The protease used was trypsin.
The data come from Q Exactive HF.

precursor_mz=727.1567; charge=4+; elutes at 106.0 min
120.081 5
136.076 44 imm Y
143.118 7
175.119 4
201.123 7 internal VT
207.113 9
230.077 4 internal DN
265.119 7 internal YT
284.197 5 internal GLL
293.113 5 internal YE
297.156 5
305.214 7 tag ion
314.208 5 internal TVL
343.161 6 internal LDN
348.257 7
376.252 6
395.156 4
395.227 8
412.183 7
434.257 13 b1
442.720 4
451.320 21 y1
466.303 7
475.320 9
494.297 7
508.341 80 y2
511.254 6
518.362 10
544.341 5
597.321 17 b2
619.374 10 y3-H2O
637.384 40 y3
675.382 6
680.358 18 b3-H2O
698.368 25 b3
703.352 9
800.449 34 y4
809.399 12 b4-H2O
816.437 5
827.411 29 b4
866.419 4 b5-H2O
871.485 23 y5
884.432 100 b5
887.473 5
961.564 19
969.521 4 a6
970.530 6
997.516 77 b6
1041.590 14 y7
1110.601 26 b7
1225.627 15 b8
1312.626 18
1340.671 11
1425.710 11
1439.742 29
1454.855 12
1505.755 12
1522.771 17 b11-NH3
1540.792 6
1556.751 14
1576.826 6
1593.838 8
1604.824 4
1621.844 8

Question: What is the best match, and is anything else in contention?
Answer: [+304.2071]-EYTEGLLDNVTVLIGIAYEGK[+304.2071]
Chance of being right: 0.99
Could also be: none found

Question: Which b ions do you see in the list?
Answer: b1, b2, b3, b4, b5, b6, b7 and b8.

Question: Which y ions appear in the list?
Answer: y1, y2, y3, y4, y5 and y7.

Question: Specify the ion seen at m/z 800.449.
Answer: At m/z 800.449 the ion is y4, which denotes the last 4 residues (YEGK), charge 1+.